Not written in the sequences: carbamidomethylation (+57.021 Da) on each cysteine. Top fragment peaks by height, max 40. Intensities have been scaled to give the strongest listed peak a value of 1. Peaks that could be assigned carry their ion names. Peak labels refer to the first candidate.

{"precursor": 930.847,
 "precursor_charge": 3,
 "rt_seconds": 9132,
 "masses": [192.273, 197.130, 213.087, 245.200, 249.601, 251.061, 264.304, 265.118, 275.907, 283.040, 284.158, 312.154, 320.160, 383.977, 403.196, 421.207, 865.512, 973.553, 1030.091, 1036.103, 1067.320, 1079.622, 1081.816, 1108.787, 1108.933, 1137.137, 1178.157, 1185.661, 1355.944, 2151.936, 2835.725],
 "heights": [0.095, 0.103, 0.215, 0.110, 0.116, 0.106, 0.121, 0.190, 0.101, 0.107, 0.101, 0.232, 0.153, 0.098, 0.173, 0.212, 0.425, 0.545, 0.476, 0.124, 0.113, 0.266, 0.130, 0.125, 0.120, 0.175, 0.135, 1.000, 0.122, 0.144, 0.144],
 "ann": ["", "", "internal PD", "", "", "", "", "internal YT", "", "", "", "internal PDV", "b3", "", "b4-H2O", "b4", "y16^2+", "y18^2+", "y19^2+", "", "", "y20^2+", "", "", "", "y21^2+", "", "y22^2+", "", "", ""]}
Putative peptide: VGYTPDVLTDSVAELTVALLLTTSRR
Match confidence: highly likely
Molecular formula: C123H208N32O41 | Monoisotopic mass: 2789.5175 Da | Intensity explained: 65% | Cleavages seen: 7 of 25 | Order not shown by the fragments: V1-Y3, T9-D10, S11-R26

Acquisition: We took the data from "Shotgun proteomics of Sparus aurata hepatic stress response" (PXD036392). Sample organism: Sparus aurata. The sample: material: liver; trial: net handling; time: 45 days. The digest was prepared with trypsin. Analysis was carried out on Q Exactive.